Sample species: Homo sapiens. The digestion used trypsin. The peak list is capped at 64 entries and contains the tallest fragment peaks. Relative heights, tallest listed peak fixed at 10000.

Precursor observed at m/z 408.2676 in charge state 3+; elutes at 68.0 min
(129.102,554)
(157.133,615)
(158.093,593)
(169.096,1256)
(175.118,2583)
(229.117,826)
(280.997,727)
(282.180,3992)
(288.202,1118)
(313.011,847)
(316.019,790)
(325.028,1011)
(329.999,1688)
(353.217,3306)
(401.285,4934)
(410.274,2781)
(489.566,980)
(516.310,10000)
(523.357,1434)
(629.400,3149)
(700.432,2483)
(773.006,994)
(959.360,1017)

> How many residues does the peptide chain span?
Its length is 11 residues.

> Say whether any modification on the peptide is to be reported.
No, none.

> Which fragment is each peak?
158.093: y1-NH3
169.096: PA internal
175.118: y1
229.117: LD internal
282.180: LPA internal
288.202: y2
353.217: PAIA internal
401.285: y3
410.274: b4
516.310: y4
523.357: b5
629.400: y5
700.432: y6

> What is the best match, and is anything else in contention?
1) KLPAIALDLLR [0.99]

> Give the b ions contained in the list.
b4 and b5.

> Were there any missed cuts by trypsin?
The enzyme failed to cut after K1, giving a count of 1.

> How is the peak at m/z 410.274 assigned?
The peak at m/z 410.274 is b4: the first 4 residues (KLPA), charge 1+.